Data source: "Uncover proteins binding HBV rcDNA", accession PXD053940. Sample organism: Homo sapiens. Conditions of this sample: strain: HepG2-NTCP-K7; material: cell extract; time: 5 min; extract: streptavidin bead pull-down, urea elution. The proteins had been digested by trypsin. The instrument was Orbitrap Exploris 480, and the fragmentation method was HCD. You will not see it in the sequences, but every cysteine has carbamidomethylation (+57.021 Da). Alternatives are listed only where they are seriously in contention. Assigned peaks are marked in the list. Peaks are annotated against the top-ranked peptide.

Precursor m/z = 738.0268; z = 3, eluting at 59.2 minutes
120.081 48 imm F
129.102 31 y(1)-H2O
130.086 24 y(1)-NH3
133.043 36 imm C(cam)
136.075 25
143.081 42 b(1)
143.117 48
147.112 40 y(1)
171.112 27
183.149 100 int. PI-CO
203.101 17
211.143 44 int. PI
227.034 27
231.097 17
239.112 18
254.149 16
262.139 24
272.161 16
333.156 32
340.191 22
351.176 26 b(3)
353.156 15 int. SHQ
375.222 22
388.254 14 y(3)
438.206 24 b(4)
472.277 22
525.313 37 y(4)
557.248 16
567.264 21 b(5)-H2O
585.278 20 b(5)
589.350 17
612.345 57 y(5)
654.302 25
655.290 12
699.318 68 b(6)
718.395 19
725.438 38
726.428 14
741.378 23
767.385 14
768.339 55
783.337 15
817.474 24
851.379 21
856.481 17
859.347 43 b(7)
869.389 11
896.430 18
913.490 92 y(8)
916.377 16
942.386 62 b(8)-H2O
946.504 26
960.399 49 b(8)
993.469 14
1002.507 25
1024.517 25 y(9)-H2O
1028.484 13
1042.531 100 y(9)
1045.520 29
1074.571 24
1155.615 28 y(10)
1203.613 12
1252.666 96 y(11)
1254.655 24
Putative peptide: (carb)-VAHSFNCTPIEGMLSHQLK (prob. 90%)
Mods: carbamylation on the N-terminus
Share of listed intensity explained: 57%
Cleavages seen: 14 of 18
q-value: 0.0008
Protein: Proliferation-associated protein 2G4 (PA2G4, Q9UQ80)
Residues whose order the peaks leave open: A2-H3, G12-L14, Q17-L18